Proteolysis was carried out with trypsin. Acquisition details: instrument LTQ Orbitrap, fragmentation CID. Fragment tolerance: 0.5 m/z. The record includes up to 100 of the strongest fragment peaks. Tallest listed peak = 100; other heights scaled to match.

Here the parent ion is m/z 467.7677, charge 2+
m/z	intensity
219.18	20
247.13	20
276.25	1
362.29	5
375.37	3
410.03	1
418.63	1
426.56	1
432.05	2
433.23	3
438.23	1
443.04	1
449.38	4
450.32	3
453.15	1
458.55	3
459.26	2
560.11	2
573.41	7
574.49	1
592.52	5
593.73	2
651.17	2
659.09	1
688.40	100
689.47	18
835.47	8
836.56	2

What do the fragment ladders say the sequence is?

Taking the precursor at m/z 467.7677 with its charge of 2+, we get a neutral mass of 933.521 Da.

In the y series, reading runs from the C-terminus and begins at water plus a proton (19.018):
y? 375.37: +356.35 = residues not identified by this step
y? 573.41: +198.04 = a gap (could be P + T, or V + V, in either order)
y? 688.40: +114.99 = D
y? 835.47: +147.07 = F
MH+ minus the last y ion: 99.06 = V

b series, read from the N-terminus, beginning at a proton (1.007):
b2 247.13: +246.12 = a gap (could be D + M, or F + V, or M(+15.99) + V, in either order)
b3 362.29: +115.16 = D
b5 560.11: +197.82 = a gap (could be P + T, or V + V, in either order)
From the final b ion to the full peptide (MH+, water subtracted): 356.41 = residues not identified by this step

From these steps alone: VFD[197.82][356.35].

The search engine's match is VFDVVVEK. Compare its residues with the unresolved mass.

VV weighs 198.137, for the gap of 197.82.
VEK weighs 356.206, for the gap of 356.35.
The peptide's calculated mass is 933.517 Da.

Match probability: 0.99
Peak identities: a2 219.18; b2 247.13; b3 362.29; y3 375.37; a4 433.23; b5 560.11; y5 573.41; y5 M+1 574.49; y6 688.40; y6 M+1 689.47; y7 835.47; y7 M+1 836.56